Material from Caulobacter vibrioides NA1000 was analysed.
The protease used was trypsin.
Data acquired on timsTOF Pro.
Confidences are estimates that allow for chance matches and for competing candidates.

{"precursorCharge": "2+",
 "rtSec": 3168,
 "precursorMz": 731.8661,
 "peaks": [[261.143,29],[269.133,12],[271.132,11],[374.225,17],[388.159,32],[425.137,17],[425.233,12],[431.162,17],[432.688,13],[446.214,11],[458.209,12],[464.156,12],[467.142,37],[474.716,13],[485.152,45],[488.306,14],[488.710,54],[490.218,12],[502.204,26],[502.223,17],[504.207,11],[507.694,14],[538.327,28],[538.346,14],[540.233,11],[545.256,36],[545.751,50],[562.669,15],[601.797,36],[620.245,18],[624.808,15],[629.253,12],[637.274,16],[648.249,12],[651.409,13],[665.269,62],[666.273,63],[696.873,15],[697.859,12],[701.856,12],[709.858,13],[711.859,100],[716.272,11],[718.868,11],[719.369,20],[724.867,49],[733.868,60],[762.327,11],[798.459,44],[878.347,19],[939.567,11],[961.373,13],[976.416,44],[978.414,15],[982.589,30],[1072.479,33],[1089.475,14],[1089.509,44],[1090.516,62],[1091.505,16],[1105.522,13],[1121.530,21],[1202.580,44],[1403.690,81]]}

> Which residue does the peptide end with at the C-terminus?
It is glutamate (E).

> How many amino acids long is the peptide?
Number of residues: 13.

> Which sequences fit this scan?
AC(+57.02)GVNYPDVLIIE - very high, 99%

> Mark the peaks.
y2 at 261.143 | y3 at 374.225 | y7 at 798.459 | b4 at 388.159 | b5 at 502.204 | b6 at 665.269 | b7 at 762.327 | b9 at 976.416 | b10 at 1089.509 | b11 at 1202.580 | b6-NH3 at 648.249 | b10-NH3 at 1072.479 | a6 at 637.274 | PDVLII internal at 651.409

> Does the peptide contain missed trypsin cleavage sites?
Missed cleavages: none.

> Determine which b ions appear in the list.
b4, b5, b6, b7, b9, b10 and b11.

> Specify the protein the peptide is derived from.
Quinone oxidoreductase (CCNA_00095, A0A0H3C4H1), residues 36 to 48.

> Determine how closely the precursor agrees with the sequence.
The calculated value is m/z 731.8660, and the resulting error is +0.2 ppm.